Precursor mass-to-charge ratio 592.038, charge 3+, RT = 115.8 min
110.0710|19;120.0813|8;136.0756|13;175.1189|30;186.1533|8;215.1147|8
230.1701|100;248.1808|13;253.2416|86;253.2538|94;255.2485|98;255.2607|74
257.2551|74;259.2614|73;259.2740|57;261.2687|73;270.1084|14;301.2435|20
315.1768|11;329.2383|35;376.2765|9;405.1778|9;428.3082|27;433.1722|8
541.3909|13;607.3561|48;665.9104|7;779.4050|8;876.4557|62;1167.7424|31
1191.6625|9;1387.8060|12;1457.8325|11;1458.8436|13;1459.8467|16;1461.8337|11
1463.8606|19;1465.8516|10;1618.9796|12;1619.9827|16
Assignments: y1 +R 175.1189, y5 607.3561, y7 +GD 779.4050, y8 +P 876.4557, b1 +[TMT6plex]-V 329.2383, b2 +V 428.3082, b3 +I 541.3909, b7 1167.7424, b8++ +Y 665.9104, y2-NH3 215.1147, a1 301.2435, internal PGD 270.1084, internal PGDY 433.1722, imm(Y) 136.0756, intact tag 230.1701
Proposed sequence: [TMT6plex]-VVIK[TMT6plex]PGDYLVGR (prob. 99%)
Modified residues: a TMT 6/10/11-plex tag on the N-terminus and a TMT 6/10/11-plex tag on K4
Calculated monoisotopic mass: 1773.0918 Da
Organism: Mytilus galloprovincialis
Precursor neutral mass: 1773.092 Da

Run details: Organism of origin: Mytilus galloprovincialis. The sample: material: oocytes; multiplexed conditions: seawater control, DMSO 1.5 M, ethylene glycol 1.5 M, each cryoprotectant with flash freezing or monitored slow freezing; fraction: 7. Digestion of the proteins employed trypsin. Data acquired on LTQ Orbitrap Elite.